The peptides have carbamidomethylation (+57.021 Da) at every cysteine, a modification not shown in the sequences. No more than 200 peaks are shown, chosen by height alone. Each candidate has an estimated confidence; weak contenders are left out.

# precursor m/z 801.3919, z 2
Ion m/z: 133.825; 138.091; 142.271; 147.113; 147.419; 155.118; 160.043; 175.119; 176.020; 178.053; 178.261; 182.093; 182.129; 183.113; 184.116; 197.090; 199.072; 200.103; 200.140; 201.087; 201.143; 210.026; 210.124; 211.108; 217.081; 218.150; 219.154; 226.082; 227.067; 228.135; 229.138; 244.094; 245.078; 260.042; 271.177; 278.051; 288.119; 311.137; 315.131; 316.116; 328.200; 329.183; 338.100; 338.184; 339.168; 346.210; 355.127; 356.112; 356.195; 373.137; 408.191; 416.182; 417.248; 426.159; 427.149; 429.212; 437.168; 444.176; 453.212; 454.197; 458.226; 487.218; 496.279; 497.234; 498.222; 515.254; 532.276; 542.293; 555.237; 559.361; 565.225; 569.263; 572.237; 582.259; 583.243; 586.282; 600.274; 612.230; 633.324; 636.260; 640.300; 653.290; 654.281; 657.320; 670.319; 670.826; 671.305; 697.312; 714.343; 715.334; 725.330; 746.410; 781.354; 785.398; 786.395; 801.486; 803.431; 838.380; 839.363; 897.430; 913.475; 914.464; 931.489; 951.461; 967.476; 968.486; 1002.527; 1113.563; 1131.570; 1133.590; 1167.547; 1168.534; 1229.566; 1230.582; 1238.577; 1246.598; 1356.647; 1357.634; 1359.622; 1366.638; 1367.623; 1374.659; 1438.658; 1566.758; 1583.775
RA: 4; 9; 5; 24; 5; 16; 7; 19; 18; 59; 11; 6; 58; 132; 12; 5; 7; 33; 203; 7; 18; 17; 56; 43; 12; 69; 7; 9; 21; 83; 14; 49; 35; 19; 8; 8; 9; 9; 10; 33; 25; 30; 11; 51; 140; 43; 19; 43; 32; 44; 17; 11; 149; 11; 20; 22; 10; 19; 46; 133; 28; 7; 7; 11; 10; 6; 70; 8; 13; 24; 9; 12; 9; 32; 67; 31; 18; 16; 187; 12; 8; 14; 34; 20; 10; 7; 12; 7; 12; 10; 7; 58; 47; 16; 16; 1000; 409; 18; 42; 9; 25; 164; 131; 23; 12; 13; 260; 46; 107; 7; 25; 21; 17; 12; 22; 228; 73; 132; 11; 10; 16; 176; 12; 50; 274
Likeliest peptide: QVQDEAQGLTDAQAK
P(correct): 99%
PTMs: none
Elemental formula: C65H108N20O27
Calculated monoisotopic mass: 1600.7693 Da
Precursor mass error: -0.0 ppm
Share of listed intensity explained: 63%
Bond coverage: 13 of 14
Order taken from the database: Q1-V2
Fragment assignments: 147.113 [y1] | 199.072 [internal TD-H2O] | 200.103 [internal AQ] | 200.140 [a2] | 201.087 [internal EA] | 201.143 [a2 iso1] | 210.124 [b2-H2O] | 211.108 [b2-NH3] | 217.081 [internal TD] | 218.150 [y2] | 219.154 [y2 iso1] | 227.067 [internal DE-H2O] | 228.135 [b2] | 229.138 [b2 iso1] | 244.094 [internal QD] | 245.078 [internal DE] | 288.119 [internal TDA] | 315.131 [internal DAQ] | 316.116 [internal DEA] | 328.200 [a3] | 329.183 [y3-NH3] | 338.184 [b3-H2O] | 339.168 [b3-NH3] | 346.210 [y3] | 355.127 [internal QDE-H2O] | 356.195 [b3] | 373.137 [internal QDE] | 416.182 [internal TDAQ] | 417.248 [y4] | 444.176 [internal QDEA] | 453.212 [b4-H2O] | 454.197 [b4-NH3] | 515.254 [y5-NH3] | 532.276 [y5] | 582.259 [b5-H2O] | 583.243 [b5-NH3] | 633.324 [y6] | 653.290 [b6-H2O] | 654.281 [b6-NH3] | 671.305 [b6] | 746.410 [y7] | 781.354 [b7-H2O] | 803.431 [y8] | 838.380 [b8-H2O] | 839.363 [b8-NH3] | 913.475 [y9-H2O] | 914.464 [y9-NH3] | 931.489 [y9] | 951.461 [b9-H2O] | 1002.527 [y10] | 1113.563 [y11-H2O] | 1131.570 [y11] | 1229.566 [y12-NH3] | 1238.577 [b12-H2O] | 1246.598 [y12] | 1356.647 [y13-H2O] | 1357.634 [y13-NH3] | 1366.638 [b13-H2O] | 1367.623 [b13-NH3] | 1374.659 [y13] | 1438.658 [b14-NH3]

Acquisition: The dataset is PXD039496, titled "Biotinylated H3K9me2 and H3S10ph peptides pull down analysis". Taxonomy: Mus musculus. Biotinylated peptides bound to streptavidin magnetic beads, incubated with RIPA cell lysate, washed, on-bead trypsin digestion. Recorded for this sample: strain: EGFP-SSC cell line; material: spermatogonial stem cell lysate; treatment: H3S10ph peptide bait; time: 48 h differentiation co-culture; extract: biotin-streptavidin peptide pull-down, on-bead digest. Peptides were generated by digestion with trypsin. The spectra were recorded on Orbitrap Fusion Lumos. These are deconvoluted peaks, so an ion of higher charge, the precursor included, can appear at its 1+ m/z.